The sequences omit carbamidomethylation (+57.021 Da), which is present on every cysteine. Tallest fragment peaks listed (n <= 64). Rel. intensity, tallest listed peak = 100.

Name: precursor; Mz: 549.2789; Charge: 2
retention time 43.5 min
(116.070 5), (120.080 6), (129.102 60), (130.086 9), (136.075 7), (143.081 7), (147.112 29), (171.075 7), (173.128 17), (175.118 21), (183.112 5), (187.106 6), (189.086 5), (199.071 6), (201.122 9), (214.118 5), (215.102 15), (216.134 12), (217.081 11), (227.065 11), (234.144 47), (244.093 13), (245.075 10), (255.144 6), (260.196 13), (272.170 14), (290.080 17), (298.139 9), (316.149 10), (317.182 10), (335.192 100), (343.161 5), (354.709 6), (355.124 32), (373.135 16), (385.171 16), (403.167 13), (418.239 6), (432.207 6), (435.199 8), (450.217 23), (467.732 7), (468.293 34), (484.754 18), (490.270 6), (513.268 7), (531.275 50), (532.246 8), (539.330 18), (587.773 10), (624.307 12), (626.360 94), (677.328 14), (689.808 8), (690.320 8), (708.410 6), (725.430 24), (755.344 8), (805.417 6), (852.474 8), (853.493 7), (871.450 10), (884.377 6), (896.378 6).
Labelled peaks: 626.360 y6, 468.293 y4, 355.124 b3-H2O, 725.430 y7, 175.118 y1, 484.754 y9²⁺, 539.330 y5, 373.135 b3, 272.170 y2, 227.065 b2-H2O, 217.081 a2, 245.075 b2, 853.493 y8, 418.239 y8-H2O²⁺, 255.144 y2-NH3, 354.709 y7-NH3²⁺, 708.410 y7-NH3, 343.161 DQV internal
Candidates, best first:
1) EDQVSAPVPR - 99%
Modifications: none
Monoisotopic mass: 1096.5513 Da
Mass error: -7.3 ppm
Explained intensity: 33%
Backbone bonds with an ion: 8 of 9
Protein: ATP-binding cassette sub-family F member 1 (Abcf1, A0A9J7J6T0)
Location: 112-121
Measured neutral mass: 1096.543 Da

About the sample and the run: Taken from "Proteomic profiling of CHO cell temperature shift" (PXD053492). The biological source of the sample is Cricetulus griseus. Sample conditions: strain: CHO-K1 (monoclonal antibody producing); material: cells; medium: SFM-II; treatment: temperature shift to 31 °C. Protease for the digest: trypsin. Which instrument and fragmentation? Orbitrap Eclipse and HCD.